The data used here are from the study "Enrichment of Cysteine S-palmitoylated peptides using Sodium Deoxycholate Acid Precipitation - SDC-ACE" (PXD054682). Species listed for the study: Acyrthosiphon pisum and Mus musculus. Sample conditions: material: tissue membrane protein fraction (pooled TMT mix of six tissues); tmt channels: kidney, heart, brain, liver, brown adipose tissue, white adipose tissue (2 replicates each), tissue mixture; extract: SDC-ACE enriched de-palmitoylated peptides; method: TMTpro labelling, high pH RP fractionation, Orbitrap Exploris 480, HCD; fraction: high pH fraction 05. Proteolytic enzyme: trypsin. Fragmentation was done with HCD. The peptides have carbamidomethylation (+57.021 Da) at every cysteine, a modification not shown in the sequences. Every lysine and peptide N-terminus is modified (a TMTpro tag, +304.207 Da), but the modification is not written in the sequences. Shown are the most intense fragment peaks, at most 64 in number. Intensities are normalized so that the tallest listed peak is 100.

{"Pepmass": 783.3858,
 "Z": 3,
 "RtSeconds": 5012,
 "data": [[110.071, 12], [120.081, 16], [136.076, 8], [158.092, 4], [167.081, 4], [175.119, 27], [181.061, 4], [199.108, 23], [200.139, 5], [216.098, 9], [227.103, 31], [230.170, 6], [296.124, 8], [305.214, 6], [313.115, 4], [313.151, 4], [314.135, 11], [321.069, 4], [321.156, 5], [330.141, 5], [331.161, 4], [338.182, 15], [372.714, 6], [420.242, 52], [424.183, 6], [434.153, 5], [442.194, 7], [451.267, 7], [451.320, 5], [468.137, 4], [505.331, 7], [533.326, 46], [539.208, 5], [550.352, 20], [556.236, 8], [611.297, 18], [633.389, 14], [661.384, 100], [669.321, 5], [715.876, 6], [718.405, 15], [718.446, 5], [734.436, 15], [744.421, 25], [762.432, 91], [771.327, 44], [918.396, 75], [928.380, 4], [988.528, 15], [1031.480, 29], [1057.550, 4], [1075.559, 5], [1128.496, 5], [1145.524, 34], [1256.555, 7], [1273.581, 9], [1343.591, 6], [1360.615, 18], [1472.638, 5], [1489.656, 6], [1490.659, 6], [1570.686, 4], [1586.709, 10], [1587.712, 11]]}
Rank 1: DLQTPESQNLFCCLYR
Confidence: very strong
Chemical formula: C95[13C]7H159N25[15N]2O32S2 | Precursor mass error: +4.0 ppm | Share of listed intensity explained: 88% | Bonds covered: 15 of 15 | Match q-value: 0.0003 | Protein match: Protein VAC14 homolog (Vac14, Q80WQ2) | Species: Mus musculus | Order taken from the database: none
Annotation: 175.119 is y1; 338.182 is y2; 451.267 is y3; 611.297 is y4; 771.327 is y5; 918.396 is y6; 1031.480 is y7; 1145.524 is y8; 1273.581 is y9; 1360.615 is y10; 1489.656 is y11; 1586.709 is y12; 420.242 is b1; 533.326 is b2; 661.384 is b3; 762.432 is b4; 988.528 is b6; 1075.559 is b7; 158.092 is y1-NH3; 321.156 is y2-NH3; 1128.496 is y8-NH3; 1256.555 is y9-NH3; 1343.591 is y10-NH3; 1472.638 is y11-NH3; 744.421 is b4-H2O; 1057.550 is b7-H2O; 505.331 is a2; 633.389 is a3; 734.436 is a4; 199.108 is internal TP; 216.098 is internal SQ; 227.103 is internal PE; 296.124 is internal PES-H2O; 314.135 is internal PES; 321.069 is internal CC; 330.141 is internal SQN; 434.153 is internal CCL; 442.194 is internal PESQ; 468.137 is internal FCC; 556.236 is internal PESQN; 669.321 is internal PESQNL; 120.081 is imm F; 136.076 is imm Y; 305.214 is whole tag; 1490.659 is y11 13C; 1587.712 is y12 13C